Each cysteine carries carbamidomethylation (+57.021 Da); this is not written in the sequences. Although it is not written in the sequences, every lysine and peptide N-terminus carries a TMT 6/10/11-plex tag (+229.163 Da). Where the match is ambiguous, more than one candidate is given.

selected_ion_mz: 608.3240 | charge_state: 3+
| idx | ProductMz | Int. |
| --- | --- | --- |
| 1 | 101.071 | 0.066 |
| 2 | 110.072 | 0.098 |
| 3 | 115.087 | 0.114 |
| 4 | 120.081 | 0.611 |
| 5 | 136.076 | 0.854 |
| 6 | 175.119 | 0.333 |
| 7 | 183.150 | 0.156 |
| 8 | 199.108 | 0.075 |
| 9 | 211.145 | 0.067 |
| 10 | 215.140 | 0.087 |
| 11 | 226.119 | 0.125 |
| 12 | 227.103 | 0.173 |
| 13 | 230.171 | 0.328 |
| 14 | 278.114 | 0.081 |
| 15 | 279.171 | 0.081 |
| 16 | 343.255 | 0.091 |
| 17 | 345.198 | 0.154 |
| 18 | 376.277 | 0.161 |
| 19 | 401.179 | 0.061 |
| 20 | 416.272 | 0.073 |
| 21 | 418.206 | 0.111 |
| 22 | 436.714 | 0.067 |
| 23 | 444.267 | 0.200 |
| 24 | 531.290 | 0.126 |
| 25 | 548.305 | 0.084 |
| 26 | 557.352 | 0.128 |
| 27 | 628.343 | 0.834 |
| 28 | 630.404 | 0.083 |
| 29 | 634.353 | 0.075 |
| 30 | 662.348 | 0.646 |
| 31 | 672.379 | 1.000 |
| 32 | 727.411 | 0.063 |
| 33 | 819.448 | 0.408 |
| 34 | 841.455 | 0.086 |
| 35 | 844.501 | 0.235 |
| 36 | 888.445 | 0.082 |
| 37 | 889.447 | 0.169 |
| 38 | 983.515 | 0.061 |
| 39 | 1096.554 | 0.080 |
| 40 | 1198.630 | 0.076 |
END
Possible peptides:
#1 DVLDFYNVPIQDR, 0.99
Mods: only the fixed ones; Molecular formula: C80[13C]4H128N19[15N]O25; Monoisotopic mass: 1821.9464 Da; Matched intensity: 69%; Bond coverage: 11 of 12; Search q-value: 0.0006; From protein: Large ribosomal subunit protein mL50 (MRPL50, Q8N5N7); Protein positions: 125-137; Neutral mass: 1821.950 Da; Order not shown by the fragments: Q11-D12
Fragment ions:
y1+ 175.119
y3+ 418.206
y4+ 531.290
y5+ 628.343
y6+ 727.411
y7+ 841.455
b1+ 345.198
b2+ 444.267
b3+ 557.352
b4+ 672.379
b5+ 819.448
b7+ 1096.554
y3-NH3+ 401.179
a2+ 416.272
internal PI-CO 183.150
internal PI 211.145
internal YN 278.114
imm Q 101.071
imm F 120.081
imm Y 136.076
intact tag 230.171

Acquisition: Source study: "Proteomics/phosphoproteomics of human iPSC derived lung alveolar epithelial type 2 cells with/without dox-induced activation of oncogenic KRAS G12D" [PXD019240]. Derived from Homo sapiens. Conditions of this sample: strain: iPSC line with NKX2-1 GFP and SFTPC tdTomato reporters; material: iPSC-derived alveolar epithelial type 2 cells; genotype: doxycycline-inducible KRAS G12D in AAVS1; extract: whole proteome; tmt mix: doxycycline vs vehicle. The protease here was trypsin. Note that the instrument was Q Exactive HF-X. Fragment m/z values are singly charged equivalents where a charge could be assigned, and as recorded otherwise.